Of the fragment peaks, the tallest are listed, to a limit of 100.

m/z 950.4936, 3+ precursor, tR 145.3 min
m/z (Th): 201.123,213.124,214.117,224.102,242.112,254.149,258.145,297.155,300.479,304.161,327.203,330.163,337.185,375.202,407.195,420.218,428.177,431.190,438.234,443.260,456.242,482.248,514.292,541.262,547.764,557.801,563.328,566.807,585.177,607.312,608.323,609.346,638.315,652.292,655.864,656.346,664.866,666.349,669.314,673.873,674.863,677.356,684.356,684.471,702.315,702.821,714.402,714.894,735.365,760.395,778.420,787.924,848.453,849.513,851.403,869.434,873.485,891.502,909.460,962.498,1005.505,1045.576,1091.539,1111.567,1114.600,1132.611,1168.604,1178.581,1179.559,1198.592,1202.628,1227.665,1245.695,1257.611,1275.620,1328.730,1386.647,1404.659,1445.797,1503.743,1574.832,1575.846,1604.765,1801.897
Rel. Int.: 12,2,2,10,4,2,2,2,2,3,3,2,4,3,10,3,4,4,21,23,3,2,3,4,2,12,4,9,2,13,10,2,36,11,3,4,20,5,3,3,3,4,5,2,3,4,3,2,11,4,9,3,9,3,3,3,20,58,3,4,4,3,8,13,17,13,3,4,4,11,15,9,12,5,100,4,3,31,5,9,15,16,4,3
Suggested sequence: LLQAHGGTLPGSITVEPSENLQSLMEK
Match probability: 99%
Mods: none | Mass error: -1.8 ppm | Explained intensity: 73% | Cleavages seen: 16 of 26 | Protein match: Chromosome-associated kinesin KIF4A (KIF4A, O95239) | Taxon: Homo sapiens
What each peak is: {"y(3) +MEK": 407.195, "y(5) +SL": 607.312, "y(5)++": 304.161, "y(6) +Q": 735.365, "y(7) +L": 848.453, "y(8) +N": 962.498, "y(9) +E": 1091.539, "y(10) +S": 1178.581, "y(11) +P": 1275.620, "y(11)++": 638.315, "y(12) +E": 1404.659, "y(13) +V": 1503.743, "y(14) +T": 1604.765, "b(5)": 563.328, "b(8) +GGT": 778.420, "b(9) +L": 891.502, "b(11) +PG": 1045.576, "b(12) +S": 1132.611, "b(12)++": 566.807, "b(13) +I": 1245.695, "b(14)++ +T": 673.873, "b(15) +V": 1445.797, "b(16) +E": 1574.832, "b(16)++": 787.924, "y(2)-H2O": 258.145, "y(11)-H2O": 1257.611, "y(12)-H2O": 1386.647, "b(9)-H2O": 873.485, "b(11)-H2O++": 514.292, "b(12)-H2O": 1114.600, "b(12)-H2O++": 557.801, "b(13)-H2O": 1227.665, "b(14)-H2O": 1328.730, "b(14)-H2O++": 664.866, "b(15)-H2O++": 714.402, "b(15)-NH3++": 714.894, "int. SI": 201.123, "int. PGS-H2O": 224.102, "int. PGS": 242.112, "int. TVE": 330.163, "int. PSEN": 428.177, "int. PGSIT": 456.242, "int. PSENL": 541.262, "int. PSENLQ": 669.314, "b(16) isotope": 1575.846}

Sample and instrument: The sample was obtained from Homo sapiens. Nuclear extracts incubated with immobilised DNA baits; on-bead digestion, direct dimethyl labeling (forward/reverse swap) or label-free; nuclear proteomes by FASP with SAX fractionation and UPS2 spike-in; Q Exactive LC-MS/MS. Sample conditions: strain: K562; treatment: none (nuclear proteome); extract: nuclear extract, FASP digest; method: label-free, SAX fractionation; fraction: SAX pH 4. The fragmentation method was HCD.